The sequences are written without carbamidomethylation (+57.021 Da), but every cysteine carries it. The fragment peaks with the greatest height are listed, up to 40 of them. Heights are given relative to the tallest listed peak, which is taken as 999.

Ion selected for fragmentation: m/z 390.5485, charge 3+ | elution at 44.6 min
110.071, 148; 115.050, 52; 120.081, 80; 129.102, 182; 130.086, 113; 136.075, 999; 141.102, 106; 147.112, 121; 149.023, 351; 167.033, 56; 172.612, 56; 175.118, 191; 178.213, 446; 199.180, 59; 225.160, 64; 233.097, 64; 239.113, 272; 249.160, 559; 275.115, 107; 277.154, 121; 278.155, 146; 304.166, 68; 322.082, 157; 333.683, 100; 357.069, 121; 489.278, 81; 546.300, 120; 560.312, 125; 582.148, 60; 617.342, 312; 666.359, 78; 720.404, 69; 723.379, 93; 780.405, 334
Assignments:
- imm(Y), 136.075
- y(1), 175.118
- a(2), 249.160
- b(2), 277.154
- y(2), 304.166
- y(3), 546.300
- y(4), 617.342
- y(5), 780.405
Assignment: YIIYAK[GG]ER (99%)
Calculated monoisotopic mass: 1168.6241 Da; Share of listed intensity explained: 45%; Bonds covered: 6 of 7; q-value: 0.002; From protein: DNA replication licensing factor MCM2 (MCM2, P49736); Residues: 723-730; Measured neutral mass: 1168.624 Da; Residues the ladder does not order: Y1-I2

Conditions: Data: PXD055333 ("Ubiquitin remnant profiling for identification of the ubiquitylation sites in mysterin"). The biological material was derived from Homo sapiens. Experimental condition: strain: HEK293T; material: cells; extract: K-ε-GG ubiquitin remnant peptide enrichment. Proteolysis: trypsin. The spectra come from Orbitrap Fusion Lumos, and fragmentation was by HCD.